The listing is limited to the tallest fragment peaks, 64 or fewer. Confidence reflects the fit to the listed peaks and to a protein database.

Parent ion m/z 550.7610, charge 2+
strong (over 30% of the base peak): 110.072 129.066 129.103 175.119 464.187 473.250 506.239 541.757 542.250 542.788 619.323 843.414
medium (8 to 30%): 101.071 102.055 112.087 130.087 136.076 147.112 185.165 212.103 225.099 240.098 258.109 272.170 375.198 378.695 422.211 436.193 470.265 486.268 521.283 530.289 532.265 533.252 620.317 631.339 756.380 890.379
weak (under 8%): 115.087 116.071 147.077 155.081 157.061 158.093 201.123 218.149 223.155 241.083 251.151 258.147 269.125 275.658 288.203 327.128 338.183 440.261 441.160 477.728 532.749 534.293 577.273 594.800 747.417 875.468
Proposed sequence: EQSHIMAER, 99%
Mods: none
Chemical formula: C44H73N15O16S
Calculated monoisotopic mass: 1099.5080 Da
Matched intensity: 59%
Backbone bonds with an ion: 6 of 8
Source protein: Serine/threonine-protein kinase Sgk2 (SGK2, Q9HBY8)
Position in protein: 76-84
Assignments:
101.071 immonium Q
102.055 a1
110.072 immonium H
112.087 immonium R-17
158.093 y1-17
175.119 y1
223.155 internal-HI-28
225.099 internal-SH
240.098 b2-18
241.083 b2-17
251.151 internal-HI
258.109 b2
327.128 b3-18
338.183 internal-SHI
375.198 y3
378.695 y6^2
422.211 y7^2
464.187 b4-18
477.728 y8-17^2
506.239 y4
541.757 precursor-18^2
542.250 precursor-17^2
577.273 b5-18
619.323 y5
756.380 y6
843.414 y7

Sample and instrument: Taxon: Homo sapiens. The proteins underwent trypsin digestion. The fragments were produced by HCD.